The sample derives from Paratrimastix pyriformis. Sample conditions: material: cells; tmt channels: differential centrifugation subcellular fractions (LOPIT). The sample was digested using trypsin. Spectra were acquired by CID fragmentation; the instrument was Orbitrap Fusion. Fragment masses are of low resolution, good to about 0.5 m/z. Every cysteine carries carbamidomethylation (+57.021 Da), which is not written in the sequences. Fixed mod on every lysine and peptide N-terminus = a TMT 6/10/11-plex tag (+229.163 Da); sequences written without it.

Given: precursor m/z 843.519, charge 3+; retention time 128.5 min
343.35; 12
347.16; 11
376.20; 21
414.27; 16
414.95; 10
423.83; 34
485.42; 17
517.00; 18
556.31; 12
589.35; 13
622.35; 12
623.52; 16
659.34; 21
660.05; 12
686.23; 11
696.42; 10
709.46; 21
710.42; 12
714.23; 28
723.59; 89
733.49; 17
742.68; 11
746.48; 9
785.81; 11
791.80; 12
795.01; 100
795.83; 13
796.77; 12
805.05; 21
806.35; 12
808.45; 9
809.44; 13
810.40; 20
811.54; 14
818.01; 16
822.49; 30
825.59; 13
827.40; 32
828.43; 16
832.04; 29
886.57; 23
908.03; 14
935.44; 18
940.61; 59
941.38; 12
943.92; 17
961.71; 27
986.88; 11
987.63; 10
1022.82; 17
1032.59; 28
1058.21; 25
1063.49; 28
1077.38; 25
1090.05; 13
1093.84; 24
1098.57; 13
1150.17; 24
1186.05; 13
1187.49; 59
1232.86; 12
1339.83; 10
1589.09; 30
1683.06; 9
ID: LAAAGTIIPMQTVADLKK
Assignment confidence: 0.99
Runners-up: none
Modified residues: only the fixed ones
Molecular formula: C106[13C]12H205N24[15N]3O30S
Calculated mass: 2527.5380 Da
Intensity explained: 52%
Identified fragments:
b1+: 343.35
y1+: 376.20
b2+: 414.27
y3++: 423.83
b3+: 485.42
y5++: 517.00
b4+: 556.31
b6-H2O+: 696.42
b6+: 714.23
y17-H2O+++: 723.59
y2+: 733.49
y9++: 746.48
y10++: 795.01
b7-H2O+: 809.44
b7+: 827.40
b7+ M+1: 828.43
y12++: 908.03
b8+: 940.61
y4+: 961.71
y15++: 1022.82
y5+: 1032.59
y16++: 1058.21
b17++: 1077.38
y17++: 1093.84
y7+: 1232.86
b15+: 1683.06